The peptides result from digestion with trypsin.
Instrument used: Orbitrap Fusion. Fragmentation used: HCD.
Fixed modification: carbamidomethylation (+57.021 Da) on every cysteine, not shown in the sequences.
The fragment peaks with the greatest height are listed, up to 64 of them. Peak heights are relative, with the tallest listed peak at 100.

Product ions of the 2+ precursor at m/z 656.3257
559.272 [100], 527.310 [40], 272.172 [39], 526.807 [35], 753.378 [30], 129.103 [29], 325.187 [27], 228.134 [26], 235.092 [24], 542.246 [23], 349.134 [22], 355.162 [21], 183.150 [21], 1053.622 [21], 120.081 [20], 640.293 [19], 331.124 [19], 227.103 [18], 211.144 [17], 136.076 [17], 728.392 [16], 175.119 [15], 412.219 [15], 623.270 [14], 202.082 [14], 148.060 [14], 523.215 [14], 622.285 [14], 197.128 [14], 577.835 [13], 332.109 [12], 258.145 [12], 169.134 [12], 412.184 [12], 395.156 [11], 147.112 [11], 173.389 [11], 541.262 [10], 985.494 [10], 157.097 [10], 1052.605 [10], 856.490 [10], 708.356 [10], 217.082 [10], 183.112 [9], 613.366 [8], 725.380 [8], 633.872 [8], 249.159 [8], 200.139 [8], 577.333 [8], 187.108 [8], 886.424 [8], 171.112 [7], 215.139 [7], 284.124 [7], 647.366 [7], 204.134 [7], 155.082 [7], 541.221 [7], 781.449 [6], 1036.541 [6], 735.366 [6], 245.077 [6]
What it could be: {"EGPEQVIPINSE": 0.99}
Error: +1.1 ppm
Explained intensity: 44%
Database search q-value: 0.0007
Specificity: one end was not made by the enzyme
Order taken from the database: E1-P3, E4-Q5, P8-I9
Annotated peaks: y1 (148.060), y2-18 (217.082), y2 (235.092), b3 (284.124), internal-PIN (325.187), y3-18 (331.124), y3-17 (332.109), y3 (349.134), internal-PEQ (355.162), b4-18 (395.156), internal-GPEQ (412.184), internal-PINS (412.219), b5-18 (523.215), b5 (541.221), y5-18 (541.262), y5-17 (542.246), y5 (559.272), b6-18 (622.285), b6-17 (623.270), b6 (640.293), a7 (725.380), b7-18 (735.366), b7 (753.378)